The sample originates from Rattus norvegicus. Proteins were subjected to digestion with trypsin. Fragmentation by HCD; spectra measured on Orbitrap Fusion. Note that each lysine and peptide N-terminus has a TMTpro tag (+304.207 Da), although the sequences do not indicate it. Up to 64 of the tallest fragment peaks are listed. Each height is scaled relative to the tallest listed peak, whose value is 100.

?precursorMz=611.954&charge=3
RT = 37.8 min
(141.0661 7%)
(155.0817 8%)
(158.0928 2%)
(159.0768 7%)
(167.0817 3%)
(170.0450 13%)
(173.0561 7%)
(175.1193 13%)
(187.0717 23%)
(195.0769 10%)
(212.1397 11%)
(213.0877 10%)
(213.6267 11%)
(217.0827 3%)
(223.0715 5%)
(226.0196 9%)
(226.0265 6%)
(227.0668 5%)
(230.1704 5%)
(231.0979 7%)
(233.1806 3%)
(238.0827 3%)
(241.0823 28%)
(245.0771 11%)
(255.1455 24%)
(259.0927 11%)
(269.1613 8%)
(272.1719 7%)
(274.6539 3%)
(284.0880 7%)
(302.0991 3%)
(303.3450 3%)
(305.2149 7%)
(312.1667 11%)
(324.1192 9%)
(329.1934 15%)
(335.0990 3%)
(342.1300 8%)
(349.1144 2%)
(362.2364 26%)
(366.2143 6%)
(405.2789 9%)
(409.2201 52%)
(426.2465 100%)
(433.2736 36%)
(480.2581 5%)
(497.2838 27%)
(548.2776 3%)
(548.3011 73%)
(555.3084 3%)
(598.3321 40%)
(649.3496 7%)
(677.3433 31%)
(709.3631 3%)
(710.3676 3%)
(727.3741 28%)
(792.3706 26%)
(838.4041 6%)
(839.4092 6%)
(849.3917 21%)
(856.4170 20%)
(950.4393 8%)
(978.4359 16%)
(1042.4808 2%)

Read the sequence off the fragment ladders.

With m/z 611.954 and charge 3+, the precursor has a neutral mass of 1832.840 Da.

y ladder (C-terminus first), start = water + proton (19.018):
y1 175.1193: +156.1015 = R
y2 272.1719: +97.0526 = P
y3 329.1934: +57.0215 = G
y4 426.2465: +97.0531 = P
y5 497.2838: +71.0373 = A
y6 598.3321: +101.0483 = T
y7 727.3741: +129.0420 = E
y8 856.4170: +129.0429 = E
y ion 1042.4808: +186.0638 = a gap (could be W, or A + D, or E + G, in either order)
The last y ion falls 791.37 short of MH+, which corresponds to a gap, left open

b ions: N-terminus first, starting mass one proton (1.007):
b1 362.2364: +361.2291 = G with the terminal +304.21
b2 433.2736: +71.0372 = A
b3 548.3011: +115.0275 = D
b4 677.3433: +129.0422 = E
b5 792.3706: +115.0273 = D
b6 849.3917: +57.0211 = G
b7 978.4359: +129.0442 = E

Match = GADEDGEEETAPGPR, mass (calc.) = 1832.835 Da.

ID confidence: firm
Fragment ions: 155.0817 is internal PG, 158.0928 is y1-NH3, 159.0768 is internal AD-CO, 173.0561 is internal DG, 175.1193 is y1, 187.0717 is internal AD, 213.0877 is internal ET-H2O, 213.6267 is y4(2+), 217.0827 is internal DE-CO, 227.0668 is internal DE-H2O, 231.0979 is internal ET, 241.0823 is internal EE-H2O, 245.0771 is internal DE, 255.1455 is y2-NH3, 259.0927 is internal EE, 272.1719 is y2, 284.0880 is internal EDG-H2O, 302.0991 is internal EDG, 305.2149 is tag ion, 312.1667 is y3-NH3, 329.1934 is y3, 362.2364 is b1, 405.2789 is a2, 409.2201 is y4-NH3, 426.2465 is y4, 433.2736 is b2, 480.2581 is y5-NH3, 497.2838 is y5, 548.3011 is b3, 598.3321 is y6, 649.3496 is a4, 677.3433 is b4, 709.3631 is y7-H2O, 727.3741 is y7, 792.3706 is b5, 838.4041 is y8-H2O, 849.3917 is b6, 856.4170 is y8, 950.4393 is a7, 978.4359 is b7, 1042.4808 is y10